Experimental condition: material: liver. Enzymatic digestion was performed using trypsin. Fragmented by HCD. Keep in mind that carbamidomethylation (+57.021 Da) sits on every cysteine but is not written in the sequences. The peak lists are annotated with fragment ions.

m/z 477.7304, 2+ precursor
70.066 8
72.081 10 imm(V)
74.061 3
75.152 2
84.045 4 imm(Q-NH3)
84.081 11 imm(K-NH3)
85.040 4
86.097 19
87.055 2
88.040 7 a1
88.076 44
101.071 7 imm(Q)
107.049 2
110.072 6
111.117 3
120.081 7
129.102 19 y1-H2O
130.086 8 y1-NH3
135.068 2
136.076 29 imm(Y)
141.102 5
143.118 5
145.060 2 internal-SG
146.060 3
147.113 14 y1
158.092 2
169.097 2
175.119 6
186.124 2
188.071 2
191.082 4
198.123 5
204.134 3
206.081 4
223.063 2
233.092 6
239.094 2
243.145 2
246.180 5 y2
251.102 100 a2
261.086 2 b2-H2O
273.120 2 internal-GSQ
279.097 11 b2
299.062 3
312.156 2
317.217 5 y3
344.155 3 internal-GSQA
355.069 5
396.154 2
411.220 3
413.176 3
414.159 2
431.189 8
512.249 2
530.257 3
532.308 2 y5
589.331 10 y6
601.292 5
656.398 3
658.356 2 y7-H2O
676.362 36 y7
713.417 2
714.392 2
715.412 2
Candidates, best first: {"DYSGSQAVK": "high"}
Modifications: none; Monoisotopic mass: 953.4454 Da; Intensity explained: 59%; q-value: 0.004; Measured neutral mass: 953.446 Da; Residues whose order the peaks leave open: D1-Y2, S5-Q6